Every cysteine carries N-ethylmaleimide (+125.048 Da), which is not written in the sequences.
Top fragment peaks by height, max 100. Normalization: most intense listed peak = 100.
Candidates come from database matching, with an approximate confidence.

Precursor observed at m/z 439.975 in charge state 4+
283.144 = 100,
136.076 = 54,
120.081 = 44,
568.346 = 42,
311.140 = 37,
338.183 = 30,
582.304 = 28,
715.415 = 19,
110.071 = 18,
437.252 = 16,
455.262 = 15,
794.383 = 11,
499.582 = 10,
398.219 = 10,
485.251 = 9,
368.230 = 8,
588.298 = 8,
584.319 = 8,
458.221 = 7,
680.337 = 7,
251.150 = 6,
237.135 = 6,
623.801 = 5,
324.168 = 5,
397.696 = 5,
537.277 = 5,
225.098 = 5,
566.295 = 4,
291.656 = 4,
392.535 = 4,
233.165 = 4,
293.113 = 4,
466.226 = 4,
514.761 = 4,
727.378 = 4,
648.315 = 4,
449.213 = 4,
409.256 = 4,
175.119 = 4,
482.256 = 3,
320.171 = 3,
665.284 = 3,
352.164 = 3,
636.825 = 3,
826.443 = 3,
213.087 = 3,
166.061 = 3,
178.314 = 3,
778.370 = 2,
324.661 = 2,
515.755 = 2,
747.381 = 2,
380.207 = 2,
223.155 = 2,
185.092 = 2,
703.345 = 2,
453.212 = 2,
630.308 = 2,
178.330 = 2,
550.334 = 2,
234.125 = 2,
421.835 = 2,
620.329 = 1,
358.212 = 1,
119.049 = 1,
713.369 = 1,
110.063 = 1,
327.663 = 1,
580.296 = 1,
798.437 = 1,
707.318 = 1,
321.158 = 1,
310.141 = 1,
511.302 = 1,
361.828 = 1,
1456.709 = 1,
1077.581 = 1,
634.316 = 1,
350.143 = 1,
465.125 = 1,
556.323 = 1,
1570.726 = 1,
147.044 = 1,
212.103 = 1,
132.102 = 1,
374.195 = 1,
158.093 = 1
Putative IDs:
* FIHITDVHPDPFYR, probability 99%
Modified residues: none | Formula: C84H117N21O21 | Intensity explained: 70% | Cleavages seen: 11 of 13 | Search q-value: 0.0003 | Precursor neutral mass: 1755.871 Da | Residues whose order the peaks leave open: T5-D6, P9-D10
Marked peaks:
m/z 110.071: Imm-H
m/z 120.081: Imm-F
m/z 136.076: Imm-Y
m/z 158.093: y1-NH3
m/z 175.119: y1
m/z 185.092: internal PD-CO
m/z 213.087: internal PD
m/z 223.155: internal IH-CO
m/z 233.165: a2
m/z 237.135: internal VH
m/z 251.150: internal IH
m/z 283.144: y4-NH3^2
m/z 291.656: y4^2
m/z 310.141: internal PDP
m/z 311.140: internal FY
m/z 320.171: y2-H2O
m/z 321.158: y2-NH3
m/z 338.183: y2
m/z 352.164: internal DVH
m/z 380.207: b3-H2O
m/z 392.535: b10^3
m/z 397.696: y6^2
m/z 398.219: b3
m/z 449.213: internal DVHP
m/z 453.212: internal TDVH
m/z 466.226: y7^2
m/z 482.256: b8^2
m/z 485.251: y3
m/z 499.582: y12^3
m/z 511.302: b4
m/z 515.755: y8^2
m/z 537.277: y13^3
m/z 582.304: y4
m/z 588.298: b10^2
m/z 623.801: y10^2
m/z 636.825: b11^2
m/z 680.337: y11^2
m/z 727.378: b6
m/z 794.383: y6
m/z 826.443: b7

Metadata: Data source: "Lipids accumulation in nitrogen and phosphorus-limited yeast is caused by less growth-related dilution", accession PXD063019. The study's record names Yarrowia lipolytica and Rhodotorula toruloides. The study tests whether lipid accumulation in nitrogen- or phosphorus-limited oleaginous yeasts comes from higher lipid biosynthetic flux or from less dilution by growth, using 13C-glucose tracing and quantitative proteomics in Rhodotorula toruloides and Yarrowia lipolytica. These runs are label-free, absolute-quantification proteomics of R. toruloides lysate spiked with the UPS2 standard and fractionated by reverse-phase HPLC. Recorded for this sample: strain: IFO0880; material: cells; method: label-free data-dependent acquisition, Orbitrap Fusion Lumos. Digestion was done with trypsin. Fragmentation used: HCD.